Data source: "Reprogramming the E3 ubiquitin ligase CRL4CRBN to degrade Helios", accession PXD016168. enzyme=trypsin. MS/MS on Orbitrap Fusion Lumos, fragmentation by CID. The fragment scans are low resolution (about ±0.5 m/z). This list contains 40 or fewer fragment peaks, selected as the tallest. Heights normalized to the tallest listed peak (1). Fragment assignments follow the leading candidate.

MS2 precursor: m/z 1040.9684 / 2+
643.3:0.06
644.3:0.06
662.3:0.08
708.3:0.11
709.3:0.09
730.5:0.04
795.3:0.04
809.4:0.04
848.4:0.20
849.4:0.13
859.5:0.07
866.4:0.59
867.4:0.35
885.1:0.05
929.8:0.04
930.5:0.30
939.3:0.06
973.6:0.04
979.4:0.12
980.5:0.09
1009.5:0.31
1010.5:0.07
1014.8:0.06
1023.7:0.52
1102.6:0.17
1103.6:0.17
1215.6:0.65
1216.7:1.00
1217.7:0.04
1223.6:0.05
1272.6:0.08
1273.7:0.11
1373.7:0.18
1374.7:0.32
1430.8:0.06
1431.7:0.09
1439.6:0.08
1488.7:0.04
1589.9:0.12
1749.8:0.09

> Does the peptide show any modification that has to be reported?
Yes. Modification list: a TMT 6/10/11-plex tag on the N-terminus, carbamidomethylation on C3 and carbamidomethylation on C15.

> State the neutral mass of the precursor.
By the relation M = (m/z − 1.00728) × 2, M is 2079.922 Da.

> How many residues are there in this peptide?
Its length is 17 residues.

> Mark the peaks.
708.3 is y6; 809.4 is y7 +T; 866.4 is y8 +G; 979.4 is y9 +I; 643.3 is b4; 730.5 is b5 +S; 859.5 is b6 +E; 973.6 is b7 +N; 1102.6 is b8 +E; 1215.6 is b9 +I; 1272.6 is b10 +G; 1373.7 is b11 +T; 1430.8 is b12 +G; 848.4 is y8-H2O; 849.4 is y8-H2O iso1; 867.4 is y8 iso1

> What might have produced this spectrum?
[+229.1629]-GPC[+57.0215]VSENEIGTGGTC[+57.0215]QW (secure, 99%)

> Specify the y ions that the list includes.
y6, y7, y8 and y9.

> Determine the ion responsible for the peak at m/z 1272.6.
The ion at m/z 1272.6 is b10, corresponding to the first 10 residues (GPCVSENEIG), charge 1+.